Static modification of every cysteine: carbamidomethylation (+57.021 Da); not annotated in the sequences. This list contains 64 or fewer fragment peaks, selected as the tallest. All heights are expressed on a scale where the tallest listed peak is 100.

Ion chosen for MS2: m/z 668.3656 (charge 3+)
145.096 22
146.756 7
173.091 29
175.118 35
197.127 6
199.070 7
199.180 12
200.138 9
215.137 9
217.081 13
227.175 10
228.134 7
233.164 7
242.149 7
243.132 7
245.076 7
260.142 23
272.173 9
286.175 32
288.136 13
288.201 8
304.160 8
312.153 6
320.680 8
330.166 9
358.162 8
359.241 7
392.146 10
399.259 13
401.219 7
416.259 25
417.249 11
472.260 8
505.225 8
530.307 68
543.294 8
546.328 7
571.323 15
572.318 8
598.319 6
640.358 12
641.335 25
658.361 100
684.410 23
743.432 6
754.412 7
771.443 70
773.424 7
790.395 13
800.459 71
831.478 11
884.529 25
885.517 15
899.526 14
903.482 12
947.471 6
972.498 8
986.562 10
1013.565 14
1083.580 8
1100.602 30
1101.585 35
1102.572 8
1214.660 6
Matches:
* TALLFDELSELLQNGALR, probability 0.99
Chemical formula: C89H147N23O29 | Monoisotopic mass: 2002.0735 Da | Precursor mass error: +0.7 ppm | Explained intensity: 64% | Cleavages seen: 15 of 17 | Order not shown by the fragments: T1-A2, D6-E7
Annotation:
m/z 145.096: a2
m/z 173.091: b2
m/z 175.118: y1
m/z 199.070: internal SE-H2O
m/z 199.180: internal LL-CO
m/z 215.137: internal EL-CO
m/z 217.081: internal SE
m/z 227.175: internal LL
m/z 242.149: internal LQ
m/z 243.132: internal EL
m/z 245.076: internal DE
m/z 286.175: b3
m/z 288.201: y2
m/z 312.153: internal ELS-H2O
m/z 330.166: internal ELS
m/z 358.162: internal DEL
m/z 359.241: y3
m/z 392.146: internal FDE
m/z 399.259: b4
m/z 416.259: y4
m/z 505.225: internal LFDE
m/z 530.307: y5
m/z 546.328: b5
m/z 641.335: y6-NH3
m/z 658.361: y6
m/z 754.412: y7-NH3
m/z 771.443: y7
m/z 790.395: b7
m/z 884.529: y8
m/z 903.482: b8
m/z 972.498: b9-H2O
m/z 1013.565: y9
m/z 1083.580: y10-NH3
m/z 1100.602: y10

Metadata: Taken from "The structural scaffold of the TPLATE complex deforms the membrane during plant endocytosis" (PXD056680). Source species: Arabidopsis thaliana. Purified TPLATE complex crosslinked with DSSO in solution, reduced, alkylated, Trypsin/LysC digested; nanoLC on 50 cm μPAC C18 column, Orbitrap Fusion Lumos data-dependent acquisition with stepped HCD. Protease for the digest: trypsin.